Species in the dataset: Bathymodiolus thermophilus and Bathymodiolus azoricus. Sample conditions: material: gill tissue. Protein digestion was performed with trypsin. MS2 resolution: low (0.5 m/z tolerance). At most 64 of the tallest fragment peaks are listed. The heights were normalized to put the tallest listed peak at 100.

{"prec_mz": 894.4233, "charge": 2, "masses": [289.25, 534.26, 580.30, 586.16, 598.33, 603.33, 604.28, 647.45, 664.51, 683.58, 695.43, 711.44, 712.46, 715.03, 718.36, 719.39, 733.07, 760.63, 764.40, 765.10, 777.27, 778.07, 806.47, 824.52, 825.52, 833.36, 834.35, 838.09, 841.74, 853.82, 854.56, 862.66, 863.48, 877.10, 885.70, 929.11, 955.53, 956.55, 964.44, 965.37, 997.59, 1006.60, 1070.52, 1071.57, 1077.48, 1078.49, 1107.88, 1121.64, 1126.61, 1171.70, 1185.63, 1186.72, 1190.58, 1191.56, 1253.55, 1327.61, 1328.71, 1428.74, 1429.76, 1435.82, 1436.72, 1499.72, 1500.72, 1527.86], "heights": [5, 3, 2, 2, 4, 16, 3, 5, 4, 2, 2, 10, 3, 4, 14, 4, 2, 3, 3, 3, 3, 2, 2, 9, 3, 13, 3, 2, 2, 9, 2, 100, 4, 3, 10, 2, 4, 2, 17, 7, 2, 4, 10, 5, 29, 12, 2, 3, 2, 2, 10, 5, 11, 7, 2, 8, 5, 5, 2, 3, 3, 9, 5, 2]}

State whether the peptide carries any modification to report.
Modified: yes (oxidation on M2).

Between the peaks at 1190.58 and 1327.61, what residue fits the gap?
The observed gap, 137.03, agrees with the residue mass of histidine (H), 137.06.

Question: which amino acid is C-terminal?
It is arginine (R).

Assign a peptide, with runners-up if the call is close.
IM(+15.99)VTHLLMDDAQDNR
Est. probability: 99%
Also possible: -

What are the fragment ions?
289.25  y2
580.30  b5-H2O
598.33  b5
603.33  y5
604.28  y5 13C
664.51  y11++
683.58  a6
711.44  b6
712.46  b6 13C
715.03  y12++
718.36  y6
719.39  y6 13C
764.40  y13++
806.47  b7-H2O
824.52  b7
825.52  b7 13C
833.36  y7
834.35  y7 13C
838.09  y14++
885.70  precursor-H2O++
955.53  b8
956.55  b8 13C
964.44  y8
965.37  y8 13C
1070.52  b9
1071.57  b9 13C
1077.48  y9
1078.49  y9 13C
1185.63  b10
1186.72  b10 13C
1190.58  y10
1191.56  y10 13C
1327.61  y11
1328.71  y11 13C
1428.74  y12
1429.76  y12 13C
1499.72  b13
1500.72  b13 13C
1527.86  y13

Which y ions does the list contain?
y2, y5, y6, y7, y8, y9, y10, y11, y12, y13 and y14.